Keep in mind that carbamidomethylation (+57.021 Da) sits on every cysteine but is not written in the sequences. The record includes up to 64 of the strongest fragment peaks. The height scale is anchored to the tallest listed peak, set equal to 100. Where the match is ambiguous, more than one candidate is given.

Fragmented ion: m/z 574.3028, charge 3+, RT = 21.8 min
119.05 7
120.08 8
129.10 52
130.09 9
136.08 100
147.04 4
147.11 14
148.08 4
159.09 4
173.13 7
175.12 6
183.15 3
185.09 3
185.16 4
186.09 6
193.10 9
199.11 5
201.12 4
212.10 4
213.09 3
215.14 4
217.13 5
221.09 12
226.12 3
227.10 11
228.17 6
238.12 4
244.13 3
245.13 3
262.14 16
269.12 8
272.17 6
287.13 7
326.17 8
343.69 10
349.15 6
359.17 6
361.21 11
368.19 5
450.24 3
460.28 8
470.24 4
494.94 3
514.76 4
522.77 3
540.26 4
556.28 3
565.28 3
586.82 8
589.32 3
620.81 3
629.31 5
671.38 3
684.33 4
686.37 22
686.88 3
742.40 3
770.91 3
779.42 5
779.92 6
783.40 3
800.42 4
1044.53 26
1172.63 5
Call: YGQTVKPFNPEVVDK
Posterior probability: 99%
Lower-ranked matches: none in contention
Error: +2.0 ppm; Explained intensity: 81%; Protein match: Conserved carboxylase domain protein (RIL182_02104, C7GDI5); Location: 381-395
Fragment annotation:
| m/z | ion |
|---|---|
| 120.08 | imm. F |
| 129.10 | y1-H2O |
| 130.09 | y1-NH3 |
| 136.08 | imm. Y |
| 147.11 | y1 |
| 173.13 | int TV-CO |
| 186.09 | int GQ |
| 193.10 | a2 |
| 199.11 | int PE-CO |
| 201.12 | int TV |
| 212.10 | int NP |
| 217.13 | int PF-CO |
| 221.09 | b2 |
| 227.10 | int PE |
| 228.17 | int VK |
| 244.13 | y2-H2O |
| 245.13 | int PF |
| 262.14 | y2 |
| 269.12 | int GQT-H2O |
| 287.13 | int GQT |
| 326.17 | int PEV |
| 343.69 | y6++ |
| 349.15 | b3 |
| 359.17 | int PFN |
| 361.21 | y3 |
| 460.28 | y4 |
| 522.77 | y9++ |
| 540.26 | int PEVVD |
| 586.82 | y10++ |
| 589.32 | y5 |
| 686.37 | y6 |
| 686.88 | y12++ |
| 742.40 | y13-NH3++ |
| 770.91 | y14-NH3++ |
| 779.42 | y14++ |
| 779.92 | y14++ 13C |
| 800.42 | y7 |
| 1044.53 | y9 |
| 1172.63 | y10 |

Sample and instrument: Organism(s): Roseburia intestinalis L1-82. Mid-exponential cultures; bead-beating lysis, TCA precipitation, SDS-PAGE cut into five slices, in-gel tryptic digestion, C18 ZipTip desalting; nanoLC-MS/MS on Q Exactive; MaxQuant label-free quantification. Protease: trypsin. Measured on Q Exactive (HCD).